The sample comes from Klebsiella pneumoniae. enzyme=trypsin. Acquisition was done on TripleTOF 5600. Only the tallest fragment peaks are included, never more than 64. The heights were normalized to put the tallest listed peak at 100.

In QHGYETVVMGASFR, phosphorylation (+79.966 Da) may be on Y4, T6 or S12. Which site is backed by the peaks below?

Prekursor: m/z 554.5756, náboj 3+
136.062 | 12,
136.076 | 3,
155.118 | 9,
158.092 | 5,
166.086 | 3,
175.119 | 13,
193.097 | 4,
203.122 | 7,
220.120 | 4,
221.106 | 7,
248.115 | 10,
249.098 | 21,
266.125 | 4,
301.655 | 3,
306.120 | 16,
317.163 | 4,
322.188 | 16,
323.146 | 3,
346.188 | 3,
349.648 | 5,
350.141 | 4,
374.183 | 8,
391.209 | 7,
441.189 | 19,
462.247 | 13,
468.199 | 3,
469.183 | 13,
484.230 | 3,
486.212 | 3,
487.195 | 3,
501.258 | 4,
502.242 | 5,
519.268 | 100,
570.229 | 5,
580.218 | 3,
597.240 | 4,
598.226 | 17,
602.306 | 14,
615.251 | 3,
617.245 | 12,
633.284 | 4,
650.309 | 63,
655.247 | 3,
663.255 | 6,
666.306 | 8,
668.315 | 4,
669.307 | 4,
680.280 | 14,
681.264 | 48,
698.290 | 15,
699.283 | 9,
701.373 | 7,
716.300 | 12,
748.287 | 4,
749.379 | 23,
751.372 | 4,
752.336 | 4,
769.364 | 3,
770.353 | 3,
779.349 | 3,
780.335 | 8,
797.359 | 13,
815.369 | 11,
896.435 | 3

Modified at S12: QHGYETVVMGAS[Phospho]FR. y(5) at 617.245, b(6) at 716.300 and b(7) at 815.369 can be matched with the modification on S12, but not with it on T6. Looking at y(5) at 617.245, b(6) at 716.300 and b(7) at 815.369, the match is with S12, not with Y4.

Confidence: confident
Peak assignments: y(5)-H3PO4 519.268, y(6)-H3PO4 650.309, y(7)-H3PO4 749.379, b(2)-NH3 249.098, b(5)-NH3 598.226, b(3)-NH3 306.120, y(2) 322.188, b(6)-H2O 698.290, b(4)-NH3 469.183, b(7)-H2O 797.359, y(4)-H3PO4 462.247, y(1) 175.119, y(5) 617.245, b(6) 716.300, b(7) 815.369, b(2)-H2O 248.115, y(3)-H3PO4 391.209, y(1)-NH3 158.092, b(6)-H2O++ 349.648, b(5)-H2O 597.240, b(2) 266.125, b(6)-NH3++ 350.141, y(6) 748.287, b(3) 323.146, imm. Y 136.076, int HGYE 487.195, b(5) 615.251, b(4)-H2O 468.199, b(8)-H2O 896.435, b(4) 486.212